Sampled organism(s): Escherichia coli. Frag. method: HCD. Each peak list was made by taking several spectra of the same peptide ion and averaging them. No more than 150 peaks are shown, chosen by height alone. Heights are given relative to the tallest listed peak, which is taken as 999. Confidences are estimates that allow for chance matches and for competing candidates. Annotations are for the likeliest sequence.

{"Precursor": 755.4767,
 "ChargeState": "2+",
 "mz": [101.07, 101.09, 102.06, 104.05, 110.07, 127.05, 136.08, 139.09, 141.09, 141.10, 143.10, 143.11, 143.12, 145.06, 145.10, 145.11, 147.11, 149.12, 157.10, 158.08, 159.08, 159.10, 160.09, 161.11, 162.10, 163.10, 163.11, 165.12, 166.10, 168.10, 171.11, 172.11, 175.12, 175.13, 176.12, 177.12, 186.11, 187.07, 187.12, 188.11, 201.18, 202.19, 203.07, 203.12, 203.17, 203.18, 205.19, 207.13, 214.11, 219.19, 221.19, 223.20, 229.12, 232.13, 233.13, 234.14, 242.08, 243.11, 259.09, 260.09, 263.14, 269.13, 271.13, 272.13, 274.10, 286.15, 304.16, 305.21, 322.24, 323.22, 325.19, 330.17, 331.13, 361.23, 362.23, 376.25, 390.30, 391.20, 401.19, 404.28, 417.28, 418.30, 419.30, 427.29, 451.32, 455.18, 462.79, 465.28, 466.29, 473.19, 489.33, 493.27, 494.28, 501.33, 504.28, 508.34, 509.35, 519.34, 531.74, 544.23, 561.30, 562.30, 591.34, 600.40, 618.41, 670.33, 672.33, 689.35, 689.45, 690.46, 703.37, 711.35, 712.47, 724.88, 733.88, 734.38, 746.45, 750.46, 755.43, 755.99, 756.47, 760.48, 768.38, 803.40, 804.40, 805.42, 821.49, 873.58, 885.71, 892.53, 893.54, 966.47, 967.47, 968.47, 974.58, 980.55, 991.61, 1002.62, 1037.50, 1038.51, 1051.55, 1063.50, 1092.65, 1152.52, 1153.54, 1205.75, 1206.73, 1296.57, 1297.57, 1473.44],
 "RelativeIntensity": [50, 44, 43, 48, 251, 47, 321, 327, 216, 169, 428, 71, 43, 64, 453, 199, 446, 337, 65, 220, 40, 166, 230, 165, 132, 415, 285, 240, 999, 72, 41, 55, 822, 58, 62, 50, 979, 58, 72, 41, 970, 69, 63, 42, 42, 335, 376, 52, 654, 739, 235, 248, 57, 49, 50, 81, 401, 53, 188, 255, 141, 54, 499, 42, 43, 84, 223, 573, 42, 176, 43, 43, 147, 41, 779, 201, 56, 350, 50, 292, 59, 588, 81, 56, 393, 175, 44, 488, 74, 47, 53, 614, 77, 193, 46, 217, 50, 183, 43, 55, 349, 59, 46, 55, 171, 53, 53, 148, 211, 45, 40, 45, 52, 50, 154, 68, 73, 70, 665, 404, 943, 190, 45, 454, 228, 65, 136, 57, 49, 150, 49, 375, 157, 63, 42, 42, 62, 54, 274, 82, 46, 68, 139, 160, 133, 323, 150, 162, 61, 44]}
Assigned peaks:
451.32 → y1
508.34 → y2
750.46 → y4
821.49 → y5
892.53 → y6
991.61 → y7
1092.65 → y8
418.30 → b1
519.34 → b2
618.41 → b3
689.45 → b4
760.48 → b5
873.58 → b6
1002.62 → b7
974.58 → y7-NH3
501.33 → b2-H2O
600.40 → b3-H2O
390.30 → a1
102.06 → immonium E
305.21 → tag ion
419.30 → b1 isotope
509.35 → y2 isotope
690.46 → b4 isotope
893.54 → y6 isotope
Match: (itraq8)-LTVAALEGK(itraq8)
P(correct): 0.90
Next best: none in contention
Modifications: an iTRAQ 8-plex tag on the N-terminus and an iTRAQ 8-plex tag on K9
Formula: C54[13C]14H120N16[15N]2O19
Intensity explained: 13%
Backbone bonds with an ion: 8 of 8
Protein's organism: Escherichia coli
Order taken from the database: none